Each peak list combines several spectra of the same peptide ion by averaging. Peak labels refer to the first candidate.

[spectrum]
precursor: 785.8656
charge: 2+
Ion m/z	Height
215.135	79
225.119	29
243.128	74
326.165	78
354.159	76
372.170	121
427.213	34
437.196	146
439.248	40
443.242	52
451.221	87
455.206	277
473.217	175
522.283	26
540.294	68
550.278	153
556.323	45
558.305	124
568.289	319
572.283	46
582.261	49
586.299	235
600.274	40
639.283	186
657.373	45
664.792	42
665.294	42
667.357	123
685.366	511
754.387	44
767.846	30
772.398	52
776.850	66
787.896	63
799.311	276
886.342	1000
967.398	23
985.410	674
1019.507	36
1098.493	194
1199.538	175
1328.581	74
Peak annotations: 451.221 y3 +FER | 582.261 y4 +M | 639.283 y5 +G | 799.311 y6 +C[+57.0215] | 886.342 y7 +S | 985.410 y8 +V | 1098.493 y9 +L | 1199.538 y10 +T | 600.274 y10++ | 1328.581 y11 +E | 664.792 y11++ | 243.128 b2 +EL | 372.170 b3 +E | 473.217 b4 +T | 586.299 b5 +L | 685.366 b6 +V | 772.398 b7 +S | 967.398 y8-H2O | 225.119 b2-H2O | 354.159 b3-H2O | 455.206 b4-H2O | 568.289 b5-H2O | 667.357 b6-H2O | 754.387 b7-H2O | 215.135 a2 | 558.305 a5 | 657.373 a6 | 776.850 precursor-H2O++ | 443.242 int(ETLV) | 665.294 y11++ iso1
Candidate sequences:
1) ELETLVSC[+57.0215]GMFER | 0.99
Modifications: carbamidomethylation on C8
Elemental formula: C66H107N17O23S2
Bond coverage: 9 of 12
Stretches of unproven order: E1-L2, F11-R13

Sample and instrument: In terms of species, the sample is from Zea mays. Fragmentation used: CID.